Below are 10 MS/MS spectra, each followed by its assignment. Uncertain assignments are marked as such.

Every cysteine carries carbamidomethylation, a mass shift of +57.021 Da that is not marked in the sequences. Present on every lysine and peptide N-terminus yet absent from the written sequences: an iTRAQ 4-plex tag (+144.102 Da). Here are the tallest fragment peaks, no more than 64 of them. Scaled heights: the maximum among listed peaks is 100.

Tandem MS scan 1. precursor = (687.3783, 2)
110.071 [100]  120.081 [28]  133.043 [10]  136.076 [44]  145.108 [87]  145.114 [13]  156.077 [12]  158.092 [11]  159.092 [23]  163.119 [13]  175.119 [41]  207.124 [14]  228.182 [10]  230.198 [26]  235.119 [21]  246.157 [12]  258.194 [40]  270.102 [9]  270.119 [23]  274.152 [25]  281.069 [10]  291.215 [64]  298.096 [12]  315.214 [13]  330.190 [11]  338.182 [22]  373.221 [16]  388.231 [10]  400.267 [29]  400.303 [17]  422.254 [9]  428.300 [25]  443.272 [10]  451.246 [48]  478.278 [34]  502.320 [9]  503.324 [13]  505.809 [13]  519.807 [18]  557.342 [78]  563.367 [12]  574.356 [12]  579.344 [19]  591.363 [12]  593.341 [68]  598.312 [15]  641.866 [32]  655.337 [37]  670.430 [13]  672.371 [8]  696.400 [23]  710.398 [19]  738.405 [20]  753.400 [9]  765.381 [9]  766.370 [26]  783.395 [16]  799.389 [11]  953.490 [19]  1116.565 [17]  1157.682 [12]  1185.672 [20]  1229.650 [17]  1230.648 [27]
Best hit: LYGIQGFCK
Confidence in the match: 99%
Calculated monoisotopic mass: 1372.7417 Da | Error: +0.3 ppm | Share of listed intensity explained: 34% | Protein: GrpE protein homolog 1, mitochondrial (Grpel1, Q99LP6)
Interpreted peaks: 120.081: Imm-F | 133.043: Imm-C(cam) | 136.076: Imm-Y | 145.108: tag ion | 230.198: a1 | 258.194: b1 | 291.215: y1 | 451.246: y2 | 478.278: b3 | 563.367: a4 | 591.363: b4 | 598.312: y3 | 655.337: y4 | 766.370: y5-NH3 | 783.395: y5 | 1116.565: y8

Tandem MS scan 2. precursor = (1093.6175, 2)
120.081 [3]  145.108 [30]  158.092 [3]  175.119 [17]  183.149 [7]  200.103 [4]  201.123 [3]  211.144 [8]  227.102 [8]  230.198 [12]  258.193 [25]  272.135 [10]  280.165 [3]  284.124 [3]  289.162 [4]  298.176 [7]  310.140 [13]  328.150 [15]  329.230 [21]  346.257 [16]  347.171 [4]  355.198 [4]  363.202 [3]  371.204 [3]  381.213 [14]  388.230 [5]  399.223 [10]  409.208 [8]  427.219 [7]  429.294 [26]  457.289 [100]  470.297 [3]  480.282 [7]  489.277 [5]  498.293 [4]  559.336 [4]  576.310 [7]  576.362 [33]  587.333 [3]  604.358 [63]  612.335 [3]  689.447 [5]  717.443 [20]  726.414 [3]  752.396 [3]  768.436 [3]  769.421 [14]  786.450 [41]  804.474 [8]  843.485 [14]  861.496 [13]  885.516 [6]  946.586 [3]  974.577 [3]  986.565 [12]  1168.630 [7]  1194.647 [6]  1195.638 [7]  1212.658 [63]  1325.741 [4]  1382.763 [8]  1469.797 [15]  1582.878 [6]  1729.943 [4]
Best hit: IAQFLSGIPETVPLSTVNR
Confidence in the match: 99%
Calculated monoisotopic mass: 2185.2229 Da | Error: -1.1 ppm | Share of listed intensity explained: 91%
Interpreted peaks: 120.081: Imm-F | 145.108: tag ion | 158.092: y1-NH3 | 175.119: y1 | 183.149: internal-IP-CO | 200.103: internal-AQ | 201.123: internal-LS | 211.144: internal-IP | 227.102: internal-PE | 230.198: a1 | 258.193: b1 | 272.135: y2-NH3 | 280.165: internal-TVP-H2O | 289.162: y2 | 298.176: internal-TVP | 310.140: internal-PET-H2O | 328.150: internal-PET | 329.230: b2 | 347.171: internal-AQF | 355.198: internal-SGIP | 371.204: y3-NH3 | 388.230: y3 | 399.223: internal-PLST | 427.219: internal-PETV | 429.294: a3 | 457.289: b3 | 489.277: y4 | 498.293: internal-PLSTV | 576.310: y5 | 576.362: a4 | 587.333: b4-NH3 | 604.358: b4 | 612.335: internal-PLSTVN | 689.447: a5 | 717.443: b5 | 768.436: y7-H2O | 769.421: y7-NH3 | 786.450: y7 | 804.474: b6 | 843.485: b7-H2O | 861.496: b7 | 885.516: y8 | 946.586: a8 | 974.577: b8 | 986.565: y9 | 1194.647: y11-H2O | 1195.638: y11-NH3 | 1212.658: y11 | 1325.741: y12 | 1382.763: y13 | 1469.797: y14 | 1582.878: y15 | 1729.943: y16

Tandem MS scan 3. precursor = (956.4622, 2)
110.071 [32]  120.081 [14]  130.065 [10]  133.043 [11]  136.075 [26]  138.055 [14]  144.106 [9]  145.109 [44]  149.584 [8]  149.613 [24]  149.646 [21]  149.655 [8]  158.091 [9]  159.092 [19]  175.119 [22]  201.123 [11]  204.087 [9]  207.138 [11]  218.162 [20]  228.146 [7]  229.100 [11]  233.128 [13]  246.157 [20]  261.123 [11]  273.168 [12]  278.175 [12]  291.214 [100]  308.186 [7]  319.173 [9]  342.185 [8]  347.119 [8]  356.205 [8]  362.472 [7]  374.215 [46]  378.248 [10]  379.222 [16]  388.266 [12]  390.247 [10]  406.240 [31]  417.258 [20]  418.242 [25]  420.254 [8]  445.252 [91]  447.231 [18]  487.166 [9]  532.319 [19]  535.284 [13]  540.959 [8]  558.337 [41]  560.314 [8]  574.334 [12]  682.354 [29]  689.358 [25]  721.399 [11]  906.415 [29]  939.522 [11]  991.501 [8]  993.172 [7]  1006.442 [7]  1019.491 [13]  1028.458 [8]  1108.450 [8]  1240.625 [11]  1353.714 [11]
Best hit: TQAIYYCWFEDK
Confidence in the match: 99%
Calculated monoisotopic mass: 1910.9117 Da | Error: -0.9 ppm | Share of listed intensity explained: 50% | Protein: Cilia- and flagella-associated protein 251 (Cfap251, E9Q743)
Interpreted peaks: 120.081: Imm-F | 133.043: Imm-C(cam) | 136.075: Imm-Y | 145.109: tag ion | 159.092: Imm-W | 218.162: a1 | 246.157: b1 | 291.214: y1 | 347.119: internal-CW | 356.205: b2-H2O | 374.215: b2 | 406.240: y2 | 417.258: a3 | 445.252: b3 | 487.166: internal-YYC | 535.284: y3 | 558.337: b4 | 682.354: y4 | 721.399: b5 | 1028.458: y6

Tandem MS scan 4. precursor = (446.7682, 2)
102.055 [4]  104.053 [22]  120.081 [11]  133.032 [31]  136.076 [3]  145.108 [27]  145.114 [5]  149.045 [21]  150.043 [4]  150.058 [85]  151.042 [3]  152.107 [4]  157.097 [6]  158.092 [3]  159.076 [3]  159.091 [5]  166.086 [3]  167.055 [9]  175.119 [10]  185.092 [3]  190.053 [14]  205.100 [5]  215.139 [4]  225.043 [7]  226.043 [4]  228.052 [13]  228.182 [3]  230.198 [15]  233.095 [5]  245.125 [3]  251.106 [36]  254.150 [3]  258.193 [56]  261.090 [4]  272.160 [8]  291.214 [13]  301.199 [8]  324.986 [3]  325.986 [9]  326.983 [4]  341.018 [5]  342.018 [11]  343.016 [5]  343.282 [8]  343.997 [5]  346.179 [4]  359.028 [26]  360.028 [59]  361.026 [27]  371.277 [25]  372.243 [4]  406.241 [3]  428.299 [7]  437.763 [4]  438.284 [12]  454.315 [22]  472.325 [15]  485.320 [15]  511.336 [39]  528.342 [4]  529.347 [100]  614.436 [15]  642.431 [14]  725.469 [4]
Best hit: LLTGLTM
Confidence in the match: 75%
Other contenders: LITGLTM (25%)
Interpreted peaks for the leading candidate: 104.053: Imm-M | 145.108: tag ion | 150.058: y1 | 159.076: internal-TG | 215.139: internal-LT | 230.198: a1 | 233.095: y2-H2O | 251.106: y2 | 254.150: internal-LTG-H2O | 258.193: b1 | 272.160: internal-LTG | 343.282: a2 | 346.179: y3-H2O | 371.277: b2 | 437.763: p-H2O++ | 454.315: b3-H2O | 472.325: b3 | 511.336: b4-H2O | 529.347: b4 | 614.436: a5 | 642.431: b5 | 725.469: b6-H2O

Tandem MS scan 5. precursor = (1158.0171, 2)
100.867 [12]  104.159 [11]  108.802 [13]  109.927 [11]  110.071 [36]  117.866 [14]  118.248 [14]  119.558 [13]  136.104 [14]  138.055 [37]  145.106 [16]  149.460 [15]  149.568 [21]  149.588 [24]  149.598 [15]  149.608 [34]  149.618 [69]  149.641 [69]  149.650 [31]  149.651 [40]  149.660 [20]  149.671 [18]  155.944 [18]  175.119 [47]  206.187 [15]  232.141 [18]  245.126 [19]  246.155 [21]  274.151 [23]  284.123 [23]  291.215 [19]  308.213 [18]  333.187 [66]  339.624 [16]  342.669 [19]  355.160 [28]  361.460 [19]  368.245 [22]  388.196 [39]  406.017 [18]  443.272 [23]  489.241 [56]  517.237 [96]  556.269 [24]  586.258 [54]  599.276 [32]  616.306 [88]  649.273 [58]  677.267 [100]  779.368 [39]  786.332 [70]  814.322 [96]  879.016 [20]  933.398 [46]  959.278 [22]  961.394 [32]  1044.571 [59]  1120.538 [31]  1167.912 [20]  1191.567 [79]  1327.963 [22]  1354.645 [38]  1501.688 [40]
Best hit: ENECHFYAGGQVYPGEASR
Confidence in the match: 99%
Calculated monoisotopic mass: 2314.0195 Da | Error: +0.1 ppm | Share of listed intensity explained: 56% | Protein: Peroxiredoxin-4 (Prdx4, O08807)
Interpreted peaks: 110.071: Imm-H | 175.119: y1 | 245.126: y2-NH3 | 246.155: a1 | 274.151: b1 | 284.123: internal-PGE | 333.187: y3 | 355.160: internal-PGEA | 388.196: b2 | 489.241: a3 | 517.237: b3 | 599.276: y6-NH3 | 616.306: y6 | 649.273: a4 | 677.267: b4 | 779.368: y7 | 786.332: a5 | 814.322: b5 | 933.398: a6 | 961.394: b6 | 1120.538: y11 | 1191.567: y12 | 1354.645: y13 | 1501.688: y14

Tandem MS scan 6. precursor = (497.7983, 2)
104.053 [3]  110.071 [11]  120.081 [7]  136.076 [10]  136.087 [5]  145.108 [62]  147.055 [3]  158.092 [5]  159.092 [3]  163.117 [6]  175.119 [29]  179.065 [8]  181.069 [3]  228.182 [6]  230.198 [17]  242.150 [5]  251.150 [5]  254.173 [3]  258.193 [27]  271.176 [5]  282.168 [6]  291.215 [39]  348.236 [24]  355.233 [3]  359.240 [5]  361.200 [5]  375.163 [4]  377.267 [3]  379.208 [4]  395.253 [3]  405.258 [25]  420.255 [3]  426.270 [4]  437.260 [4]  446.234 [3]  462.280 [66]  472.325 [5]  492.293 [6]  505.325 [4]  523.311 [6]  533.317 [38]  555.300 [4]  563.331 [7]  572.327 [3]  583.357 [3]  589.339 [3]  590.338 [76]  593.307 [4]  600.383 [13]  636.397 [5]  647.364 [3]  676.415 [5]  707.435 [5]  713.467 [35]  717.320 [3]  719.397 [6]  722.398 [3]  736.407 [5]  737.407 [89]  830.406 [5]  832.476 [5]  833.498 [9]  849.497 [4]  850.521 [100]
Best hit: LFGAGGGK
Confidence in the match: 99%
Calculated monoisotopic mass: 993.5851 Da | Error: -3.1 ppm | Share of listed intensity explained: 55% | Protein: Charged multivesicular body protein 4b (Chmp4b, Q9D8B3)
Interpreted peaks: 120.081: Imm-F | 145.108: tag ion | 230.198: a1 | 258.193: b1 | 291.215: y1 | 348.236: y2 | 377.267: a2 | 405.258: b2 | 462.280: b3 | 505.325: a4 | 533.317: b4 | 572.327: b5-H2O | 590.338: b5 | 647.364: b6 | 737.407: y7

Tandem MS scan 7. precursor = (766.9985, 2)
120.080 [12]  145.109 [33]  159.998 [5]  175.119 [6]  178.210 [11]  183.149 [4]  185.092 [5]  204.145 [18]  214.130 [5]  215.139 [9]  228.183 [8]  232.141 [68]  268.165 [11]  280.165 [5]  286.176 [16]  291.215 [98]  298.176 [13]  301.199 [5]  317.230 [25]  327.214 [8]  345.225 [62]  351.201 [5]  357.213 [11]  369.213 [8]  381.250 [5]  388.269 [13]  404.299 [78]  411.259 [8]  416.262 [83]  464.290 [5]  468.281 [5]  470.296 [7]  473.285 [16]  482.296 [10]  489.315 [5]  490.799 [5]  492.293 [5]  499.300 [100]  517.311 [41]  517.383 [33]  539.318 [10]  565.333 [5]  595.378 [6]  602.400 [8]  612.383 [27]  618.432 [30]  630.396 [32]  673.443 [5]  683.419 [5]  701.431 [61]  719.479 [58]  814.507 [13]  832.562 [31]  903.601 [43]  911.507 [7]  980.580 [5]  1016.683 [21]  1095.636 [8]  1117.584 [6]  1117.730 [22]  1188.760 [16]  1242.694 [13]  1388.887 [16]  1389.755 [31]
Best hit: SIATLAITTLLK
Confidence in the match: 99%
Calculated monoisotopic mass: 1531.9793 Da | Error: +2.1 ppm | Share of listed intensity explained: 79%
Interpreted peaks: 145.109: tag ion | 204.145: a1 | 215.139: internal-TL | 232.141: b1 | 268.165: internal-IAT-H2O | 286.176: internal-IAT | 291.215: y1 | 317.230: a2 | 327.214: b2-H2O | 345.225: b2 | 357.213: internal-ATLA | 388.269: a3 | 404.299: y2 | 416.262: b3 | 489.315: a4 | 499.300: b4-H2O | 517.311: b4 | 517.383: y3 | 602.400: a5 | 612.383: b5-H2O | 618.432: y4 | 630.396: b5 | 683.419: b6-H2O | 701.431: b6 | 719.479: y5 | 832.562: y6 | 903.601: y7 | 1016.683: y8 | 1117.730: y9 | 1188.760: y10

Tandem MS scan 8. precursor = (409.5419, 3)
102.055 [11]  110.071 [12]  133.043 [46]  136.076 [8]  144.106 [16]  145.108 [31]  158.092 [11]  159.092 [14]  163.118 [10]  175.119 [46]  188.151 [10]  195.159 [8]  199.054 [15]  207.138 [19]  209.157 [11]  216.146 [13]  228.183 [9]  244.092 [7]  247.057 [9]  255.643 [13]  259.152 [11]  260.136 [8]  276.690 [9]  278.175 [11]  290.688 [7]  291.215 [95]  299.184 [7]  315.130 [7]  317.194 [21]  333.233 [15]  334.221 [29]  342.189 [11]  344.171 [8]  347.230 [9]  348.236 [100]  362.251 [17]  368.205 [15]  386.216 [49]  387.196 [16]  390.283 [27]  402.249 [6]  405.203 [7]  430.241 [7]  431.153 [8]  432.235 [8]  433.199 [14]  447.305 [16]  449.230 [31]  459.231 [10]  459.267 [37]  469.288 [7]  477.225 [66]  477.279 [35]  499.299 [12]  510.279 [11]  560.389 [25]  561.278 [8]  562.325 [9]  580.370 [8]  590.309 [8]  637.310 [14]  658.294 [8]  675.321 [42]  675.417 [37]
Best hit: ATCLCEGK
Confidence in the match: 99%
Calculated monoisotopic mass: 1225.6039 Da | Error: +0.0 ppm | Share of listed intensity explained: 43% | Protein: Cysteine-rich secretory protein 1 (Crisp1, Q03401)
Interpreted peaks: 102.055: Imm-E | 133.043: Imm-C(cam) | 145.108: tag ion | 188.151: a1 | 216.146: b1 | 291.215: y1 | 299.184: b2-H2O | 317.194: b2 | 348.236: y2 | 449.230: a3 | 459.267: y3-H2O | 477.225: b3 | 477.279: y3 | 590.309: b4 | 637.310: y4

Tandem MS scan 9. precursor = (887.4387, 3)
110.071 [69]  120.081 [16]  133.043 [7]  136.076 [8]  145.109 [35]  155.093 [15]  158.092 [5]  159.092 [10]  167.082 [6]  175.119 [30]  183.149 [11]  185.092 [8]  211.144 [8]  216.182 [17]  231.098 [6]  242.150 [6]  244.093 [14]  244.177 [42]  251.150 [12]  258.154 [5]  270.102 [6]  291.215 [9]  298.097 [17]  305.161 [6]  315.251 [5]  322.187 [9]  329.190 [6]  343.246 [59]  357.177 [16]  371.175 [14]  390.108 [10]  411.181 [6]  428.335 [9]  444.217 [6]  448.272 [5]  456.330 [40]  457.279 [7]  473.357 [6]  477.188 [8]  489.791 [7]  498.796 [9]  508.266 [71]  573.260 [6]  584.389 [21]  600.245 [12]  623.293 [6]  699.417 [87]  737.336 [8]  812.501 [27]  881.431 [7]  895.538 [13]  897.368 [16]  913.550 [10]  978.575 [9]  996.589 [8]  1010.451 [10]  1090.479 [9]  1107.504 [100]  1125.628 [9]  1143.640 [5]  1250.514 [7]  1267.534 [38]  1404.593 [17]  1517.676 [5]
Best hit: VVIQDLTTELHCPLCNDWFR
Confidence in the match: 99%
Calculated monoisotopic mass: 2659.3009 Da | Error: -2.5 ppm | Share of listed intensity explained: 89% | Protein: E3 ubiquitin-protein ligase TRIM69 (Trim69, Q80X56)
Interpreted peaks: 110.071: Imm-H | 120.081: Imm-F | 133.043: Imm-C(cam) | 145.109: tag ion | 158.092: y1-NH3 | 159.092: Imm-W | 175.119: y1 | 183.149: internal-PL-CO | 211.144: internal-PL | 216.182: a1 | 231.098: internal-TE | 242.150: internal-IQ | 244.093: internal-QD | 244.177: b1 | 251.150: internal-LH | 270.102: internal-HC-CO | 298.097: internal-HC | 305.161: y2-NH3 | 315.251: a2 | 322.187: y2 | 343.246: b2 | 357.177: internal-IQD | 371.175: internal-CPL | 390.108: internal-CND | 411.181: internal-LHC | 428.335: a3 | 456.330: b3 | 508.266: y3 | 584.389: b4 | 600.245: internal-PLCND | 623.293: y4 | 699.417: b5 | 737.336: y5 | 812.501: b6 | 881.431: p-H2O+++ | 895.538: b7-H2O | 897.368: y6 | 913.550: b7 | 996.589: b8-H2O | 1010.451: y7 | 1090.479: y8-NH3 | 1107.504: y8 | 1125.628: b9-H2O | 1143.640: b9 | 1250.514: y9-NH3 | 1267.534: y9 | 1404.593: y10 | 1517.676: y11

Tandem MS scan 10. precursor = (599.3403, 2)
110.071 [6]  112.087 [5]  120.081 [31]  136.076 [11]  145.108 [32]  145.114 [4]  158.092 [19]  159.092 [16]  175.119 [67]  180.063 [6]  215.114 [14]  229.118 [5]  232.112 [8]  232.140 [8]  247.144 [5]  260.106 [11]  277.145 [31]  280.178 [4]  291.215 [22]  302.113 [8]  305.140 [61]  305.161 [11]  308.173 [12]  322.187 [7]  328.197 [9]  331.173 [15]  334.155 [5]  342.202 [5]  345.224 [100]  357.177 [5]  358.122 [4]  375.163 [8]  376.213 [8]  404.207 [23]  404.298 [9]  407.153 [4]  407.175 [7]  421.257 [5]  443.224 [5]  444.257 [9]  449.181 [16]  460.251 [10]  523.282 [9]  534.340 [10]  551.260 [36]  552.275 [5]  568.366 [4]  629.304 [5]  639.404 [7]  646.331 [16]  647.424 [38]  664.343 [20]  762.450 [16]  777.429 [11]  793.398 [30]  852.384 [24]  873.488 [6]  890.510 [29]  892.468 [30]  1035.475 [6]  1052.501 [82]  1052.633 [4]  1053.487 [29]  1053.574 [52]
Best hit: YQDILVFR
Confidence in the match: 99%
Calculated monoisotopic mass: 1196.6675 Da | Error: -1.2 ppm | Share of listed intensity explained: 35% | Protein: Spermidine synthase (Srm, Q64674)
Interpreted peaks: 112.087: Imm-R-NH3 | 120.081: Imm-F | 136.076: Imm-Y | 145.108: tag ion | 158.092: y1-NH3 | 175.119: y1 | 280.178: a1 | 305.161: y2-NH3 | 308.173: b1 | 322.187: y2 | 342.202: internal-DIL | 357.177: internal-QDI | 421.257: y3 | 534.340: y4 | 551.260: b3 | 646.331: b4-H2O | 647.424: y5 | 664.343: b4 | 762.450: y6 | 777.429: b5 | 873.488: y7-NH3 | 890.510: y7

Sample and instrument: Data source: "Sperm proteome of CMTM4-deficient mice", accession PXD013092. The origin of the sample is Mus musculus. For digestion, trypsin was used. Recorded on Q Exactive.